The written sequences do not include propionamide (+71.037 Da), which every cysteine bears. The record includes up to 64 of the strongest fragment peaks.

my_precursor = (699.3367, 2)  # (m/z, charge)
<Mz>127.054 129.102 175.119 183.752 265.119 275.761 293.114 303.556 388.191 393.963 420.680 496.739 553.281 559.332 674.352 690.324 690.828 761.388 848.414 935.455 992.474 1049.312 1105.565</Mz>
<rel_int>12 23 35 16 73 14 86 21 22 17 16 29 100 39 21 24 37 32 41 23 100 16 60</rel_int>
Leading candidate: EYLGSSSDGQAKR - 99%
Formula: C57H92N18O23
Calculated mass: 1396.6583 Da
Share of listed intensity explained: 84%
Protein: Carboxylic ester hydrolase (CES3, F1MI11)
Position in protein: 396-408
Organism: Bos taurus
Stretches of unproven order: E1-Y2, G9-K12
Peak identities:
175.119,y1
265.119,a2
293.114,b2
388.191,b3-H2O
496.739,y10++
553.281,y11++
559.332,y5
674.352,y6
690.324,precursor-H2O++
690.828,precursor-NH3++
761.388,y7
848.414,y8
935.455,y9
992.474,y10
1105.565,y11

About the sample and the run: The material is from Bos taurus. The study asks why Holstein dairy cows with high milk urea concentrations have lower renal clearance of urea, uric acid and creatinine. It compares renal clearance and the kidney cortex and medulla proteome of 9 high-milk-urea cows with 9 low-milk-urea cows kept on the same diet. The sample: strain: German Holstein; material: kidney cortex and medulla; medium: total mixed ration, 15% crude protein. Peptides were generated by digestion with trypsin. Recorded on Q Exactive HF.